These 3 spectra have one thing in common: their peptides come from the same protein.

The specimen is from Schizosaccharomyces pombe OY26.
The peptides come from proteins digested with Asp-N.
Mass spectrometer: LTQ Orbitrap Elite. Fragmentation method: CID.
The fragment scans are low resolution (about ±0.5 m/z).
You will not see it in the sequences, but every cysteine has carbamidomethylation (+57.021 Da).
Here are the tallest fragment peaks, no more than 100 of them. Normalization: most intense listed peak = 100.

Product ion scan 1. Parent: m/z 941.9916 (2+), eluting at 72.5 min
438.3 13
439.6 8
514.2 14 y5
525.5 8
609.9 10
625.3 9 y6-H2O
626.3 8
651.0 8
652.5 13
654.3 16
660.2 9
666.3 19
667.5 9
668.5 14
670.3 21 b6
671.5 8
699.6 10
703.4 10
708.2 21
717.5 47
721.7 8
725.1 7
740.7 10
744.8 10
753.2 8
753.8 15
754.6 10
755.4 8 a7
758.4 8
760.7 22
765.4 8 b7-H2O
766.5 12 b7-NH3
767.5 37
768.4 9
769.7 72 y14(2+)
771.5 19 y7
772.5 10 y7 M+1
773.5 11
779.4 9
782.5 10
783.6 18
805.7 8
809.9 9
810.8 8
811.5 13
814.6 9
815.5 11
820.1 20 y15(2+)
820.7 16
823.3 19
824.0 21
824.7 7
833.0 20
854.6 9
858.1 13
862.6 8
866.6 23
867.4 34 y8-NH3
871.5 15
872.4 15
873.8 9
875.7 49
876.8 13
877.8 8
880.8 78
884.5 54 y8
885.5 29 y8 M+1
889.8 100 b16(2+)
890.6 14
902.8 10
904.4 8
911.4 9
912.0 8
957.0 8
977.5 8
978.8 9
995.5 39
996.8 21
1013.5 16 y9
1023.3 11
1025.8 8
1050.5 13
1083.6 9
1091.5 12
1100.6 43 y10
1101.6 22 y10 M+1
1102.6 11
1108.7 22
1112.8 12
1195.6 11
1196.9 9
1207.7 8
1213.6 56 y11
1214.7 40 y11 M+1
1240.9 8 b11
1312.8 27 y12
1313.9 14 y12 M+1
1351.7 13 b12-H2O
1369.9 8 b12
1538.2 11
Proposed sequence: DETPKVLSEIKEHGTIS
How sure: firm
Alternatives: none

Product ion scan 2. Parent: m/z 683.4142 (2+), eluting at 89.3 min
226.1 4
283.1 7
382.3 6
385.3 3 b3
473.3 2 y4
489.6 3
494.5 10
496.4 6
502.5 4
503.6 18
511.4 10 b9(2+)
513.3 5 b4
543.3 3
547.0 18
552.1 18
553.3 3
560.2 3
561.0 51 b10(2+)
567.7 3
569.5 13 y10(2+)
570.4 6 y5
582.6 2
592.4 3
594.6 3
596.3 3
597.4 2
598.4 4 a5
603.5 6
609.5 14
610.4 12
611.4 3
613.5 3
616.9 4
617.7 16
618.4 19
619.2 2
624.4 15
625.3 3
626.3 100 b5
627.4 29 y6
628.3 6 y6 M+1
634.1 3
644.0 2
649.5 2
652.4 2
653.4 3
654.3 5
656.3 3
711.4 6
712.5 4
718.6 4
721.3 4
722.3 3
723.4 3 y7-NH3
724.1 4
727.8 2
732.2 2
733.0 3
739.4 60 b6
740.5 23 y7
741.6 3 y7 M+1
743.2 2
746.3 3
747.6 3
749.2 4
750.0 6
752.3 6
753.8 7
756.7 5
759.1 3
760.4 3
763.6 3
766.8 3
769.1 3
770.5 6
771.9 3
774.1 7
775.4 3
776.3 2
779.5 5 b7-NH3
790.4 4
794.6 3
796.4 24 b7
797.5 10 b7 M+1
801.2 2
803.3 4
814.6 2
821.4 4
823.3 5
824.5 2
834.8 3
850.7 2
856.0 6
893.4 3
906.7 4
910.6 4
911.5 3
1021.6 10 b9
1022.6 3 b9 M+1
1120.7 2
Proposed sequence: DIRQLIGPKVNL
How sure: firm
Alternatives: none

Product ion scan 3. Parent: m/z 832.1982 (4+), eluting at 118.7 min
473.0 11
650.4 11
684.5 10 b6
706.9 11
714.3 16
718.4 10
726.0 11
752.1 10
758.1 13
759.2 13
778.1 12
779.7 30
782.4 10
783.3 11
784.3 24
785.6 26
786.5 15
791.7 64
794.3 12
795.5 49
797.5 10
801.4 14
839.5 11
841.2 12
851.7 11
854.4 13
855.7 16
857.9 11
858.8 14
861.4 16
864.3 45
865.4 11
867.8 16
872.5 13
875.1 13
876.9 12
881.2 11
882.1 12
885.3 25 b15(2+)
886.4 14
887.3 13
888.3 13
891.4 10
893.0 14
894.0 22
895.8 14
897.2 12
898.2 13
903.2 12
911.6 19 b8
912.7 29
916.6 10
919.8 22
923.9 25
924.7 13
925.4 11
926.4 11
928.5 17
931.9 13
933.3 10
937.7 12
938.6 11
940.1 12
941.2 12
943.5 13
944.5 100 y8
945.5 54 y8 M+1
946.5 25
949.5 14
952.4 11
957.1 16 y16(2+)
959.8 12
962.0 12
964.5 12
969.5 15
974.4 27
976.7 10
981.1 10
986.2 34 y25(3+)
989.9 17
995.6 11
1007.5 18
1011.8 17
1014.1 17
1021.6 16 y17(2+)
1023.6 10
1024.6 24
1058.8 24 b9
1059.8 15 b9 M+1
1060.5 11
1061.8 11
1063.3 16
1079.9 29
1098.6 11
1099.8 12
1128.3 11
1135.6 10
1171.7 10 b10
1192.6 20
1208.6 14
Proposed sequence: [+42.0106]-SKLEALQVFLLEKLNEKNEIPNTSHLEF
How sure: firm
Alternatives: none

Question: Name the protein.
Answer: Phenylalanine--tRNA ligase alpha subunit (frs2, O42870).

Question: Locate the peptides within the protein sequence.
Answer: SKLEALQVFLLEKLNEKNEIPNTSHLEF (2-29), DETPKVLSEIKEHGTIS (134-150), DIRQLIGPKVNL (473-484).

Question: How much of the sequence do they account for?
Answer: 57 of its 499 residues (11%).